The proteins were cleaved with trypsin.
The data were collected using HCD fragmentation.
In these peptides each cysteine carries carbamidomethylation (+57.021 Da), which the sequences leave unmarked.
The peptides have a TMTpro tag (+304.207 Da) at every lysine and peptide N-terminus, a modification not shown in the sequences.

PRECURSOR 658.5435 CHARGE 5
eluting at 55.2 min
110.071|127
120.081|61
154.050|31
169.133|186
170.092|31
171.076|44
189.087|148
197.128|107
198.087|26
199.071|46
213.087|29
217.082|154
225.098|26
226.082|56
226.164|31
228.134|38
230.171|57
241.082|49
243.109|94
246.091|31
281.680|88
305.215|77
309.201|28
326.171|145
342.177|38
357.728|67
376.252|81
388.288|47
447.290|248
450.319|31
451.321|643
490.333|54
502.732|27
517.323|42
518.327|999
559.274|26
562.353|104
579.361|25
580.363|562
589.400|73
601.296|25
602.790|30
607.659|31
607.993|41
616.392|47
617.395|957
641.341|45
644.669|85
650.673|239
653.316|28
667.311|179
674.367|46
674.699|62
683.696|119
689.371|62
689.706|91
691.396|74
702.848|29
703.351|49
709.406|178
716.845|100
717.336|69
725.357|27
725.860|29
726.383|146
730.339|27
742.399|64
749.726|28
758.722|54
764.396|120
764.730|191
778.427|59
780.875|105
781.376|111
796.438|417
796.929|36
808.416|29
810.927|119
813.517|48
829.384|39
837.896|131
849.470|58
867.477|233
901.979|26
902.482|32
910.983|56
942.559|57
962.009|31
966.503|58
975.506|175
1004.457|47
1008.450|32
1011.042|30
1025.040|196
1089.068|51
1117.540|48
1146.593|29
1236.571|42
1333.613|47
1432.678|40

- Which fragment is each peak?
    518.327 b3
  617.395 b4
  451.321 y1
  580.363 y2
  796.438 y4
  447.290 b2
  650.673 b15(3+)
  867.477 y5
  1025.040 b16(2+)
  764.730 b18(3+) M+1
  169.133 VP-CO internal
  709.406 y3
  975.506 b15(2+)
  217.082 SE internal
  189.087 SE-CO internal
  726.383 b17(3+)
  326.171 PVE internal
  110.071 immonium H
  764.396 b18(3+)
  810.927 b12(2+)
  683.696 b16(3+)
  197.128 VP internal
  562.353 y2-H2O
  243.109 QN internal
  281.680 y2-H2O(2+)
  376.252 b1
  305.215 tag ion
  691.396 y3-H2O
  589.400 a4
  742.399 b11(2+)
  120.081 immonium F
  778.427 y4-H2O
  966.503 b15-H2O(2+)
  849.470 y5-H2O
  942.559 b7
  910.983 b14(2+)
  490.333 a3
  1089.068 b17(2+)
  813.517 b6
  199.071 SE-H2O internal
  607.993 b14(3+) M+1
  228.134 VQ internal
  342.177 VQN internal
  902.482 b14-H2O(2+) M+1
  607.659 b14(3+)
  246.091 NM internal
  226.164 y1(2+)
  725.860 y10-H2O(2+)
  730.339 PVEFQE internal
  901.979 b14-H2O(2+)
  601.296 PVEFQ internal

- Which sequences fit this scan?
  AAAVPVEFQEHHLSEVQNMASEEK
ID confidence: firm
Not ruled out: none

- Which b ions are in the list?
  b1, b2, b3, b4, b6, b7, b11, b12, b14, b15, b16, b17 and b18.

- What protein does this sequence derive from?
  Isocitrate dehydrogenase [NAD] subunit beta, mitochondrial (IDH3B, O43837), residues 73 to 96.